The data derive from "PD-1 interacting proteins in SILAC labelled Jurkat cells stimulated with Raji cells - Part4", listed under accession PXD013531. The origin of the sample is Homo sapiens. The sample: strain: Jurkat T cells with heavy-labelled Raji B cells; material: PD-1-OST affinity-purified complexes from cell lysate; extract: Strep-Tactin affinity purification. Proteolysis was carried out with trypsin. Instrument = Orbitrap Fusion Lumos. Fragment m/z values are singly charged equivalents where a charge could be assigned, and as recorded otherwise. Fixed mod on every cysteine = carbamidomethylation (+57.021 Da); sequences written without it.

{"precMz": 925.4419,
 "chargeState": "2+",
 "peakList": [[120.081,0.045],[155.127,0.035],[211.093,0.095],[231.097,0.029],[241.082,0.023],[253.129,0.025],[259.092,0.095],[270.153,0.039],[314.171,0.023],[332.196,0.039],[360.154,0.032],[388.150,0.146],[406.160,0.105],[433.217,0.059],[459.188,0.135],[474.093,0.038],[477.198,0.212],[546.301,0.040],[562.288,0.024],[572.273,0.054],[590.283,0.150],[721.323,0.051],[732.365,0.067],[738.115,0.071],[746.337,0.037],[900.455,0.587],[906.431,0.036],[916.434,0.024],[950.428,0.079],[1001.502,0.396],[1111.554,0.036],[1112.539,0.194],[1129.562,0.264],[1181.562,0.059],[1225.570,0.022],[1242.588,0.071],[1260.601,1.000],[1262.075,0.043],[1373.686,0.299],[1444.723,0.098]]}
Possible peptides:
#1 EEFAIMQTPAGELYDK[Label:13C(6)15N(2)], probability 0.99
Calculated monoisotopic mass: 1848.8695 Da | Matched intensity: 91% | Bond coverage: 12 of 15 | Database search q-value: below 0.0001 | Source protein: Stalled ribosome sensor GCN1 (GCN1, Q92616) | Location: 761-776 | Organism: Homo sapiens | Measured neutral mass: 1848.869 Da | Residues whose order the peaks leave open: P9-A10, G11-E12
Annotated peaks:
155.13 y1
270.15 y2
433.22 y3
546.30 y4
732.37 y6
900.46 y8
1001.50 y9
1129.56 y10
1260.60 y11
1373.69 y12
1444.72 y13
259.09 b2
406.16 b3
477.20 b4
590.28 b5
721.32 b6
950.43 b8
253.13 y2-NH3
1111.55 y10-H2O
1112.54 y10-NH3
1242.59 y11-H2O
241.08 b2-H2O
388.15 b3-H2O
459.19 b4-H2O
572.27 b5-H2O
231.10 a2
562.29 a5
916.43 p-H2O(2+)
332.20 int FAI
120.08 Imm-F